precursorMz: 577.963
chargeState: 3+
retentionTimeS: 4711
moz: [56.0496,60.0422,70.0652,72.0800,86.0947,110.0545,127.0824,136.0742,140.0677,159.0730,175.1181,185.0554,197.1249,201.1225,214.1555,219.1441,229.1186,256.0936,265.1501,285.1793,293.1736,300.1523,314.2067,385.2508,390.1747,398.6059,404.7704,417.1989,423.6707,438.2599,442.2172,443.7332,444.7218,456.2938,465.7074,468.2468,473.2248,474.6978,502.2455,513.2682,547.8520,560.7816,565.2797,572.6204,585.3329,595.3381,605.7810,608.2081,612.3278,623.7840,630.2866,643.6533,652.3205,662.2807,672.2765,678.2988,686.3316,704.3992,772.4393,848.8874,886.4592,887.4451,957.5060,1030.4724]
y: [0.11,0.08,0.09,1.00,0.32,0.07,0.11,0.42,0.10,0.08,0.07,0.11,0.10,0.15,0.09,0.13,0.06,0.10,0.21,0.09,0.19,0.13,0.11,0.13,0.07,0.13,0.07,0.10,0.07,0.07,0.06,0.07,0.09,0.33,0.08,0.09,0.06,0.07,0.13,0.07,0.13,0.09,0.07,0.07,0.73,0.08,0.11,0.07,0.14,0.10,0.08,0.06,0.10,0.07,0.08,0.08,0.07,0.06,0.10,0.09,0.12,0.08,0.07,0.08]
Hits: {"QLAVEAYADSVEALPR": "probable"}
Modified residues: none
Formula: C76H122N20O26
Bonds covered: 7 of 15
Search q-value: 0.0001
Stretches of unproven order: Q1-A6, D9-V11, L14-P15
Marked peaks:
m/z 72.0800: immonium V
m/z 585.3329: y5
m/z 136.0742: immonium Y
m/z 456.2938: y4
m/z 86.0947: immonium L/I
m/z 293.1736: y5(2+)
m/z 201.1225: internal VE-CO
m/z 612.3278: b6
m/z 300.1523: internal AVE
m/z 385.2508: y3
m/z 886.4592: y8
m/z 652.3205: y12-NH3(2+)
m/z 214.1555: a2
m/z 70.0652: immonium P
m/z 560.7816: y10(2+)
m/z 1030.4724: b10-H2O
m/z 443.7332: y8(2+)
m/z 957.5060: y9
m/z 175.1181: y1
m/z 229.1186: internal VE

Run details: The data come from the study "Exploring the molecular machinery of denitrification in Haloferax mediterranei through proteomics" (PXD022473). The material is from Haloferax mediterranei ATCC 33500. The sample: strain: R-4 (ATCC 33500); material: membrane fraction (detergent micelles); genotype: wild type; treatment: anaerobic with 50 mM nitrate (denitrifying); time: 6 days anaerobic incubation; medium: 20% salt water with 0.5% yeast extract; extract: Triton X-100 solubilised membrane proteins; method: reversed-phase peptide LC, positive ESI QTOF, Auto MS/MS. Proteolytic enzyme: trypsin. Fragmentation mode: CID.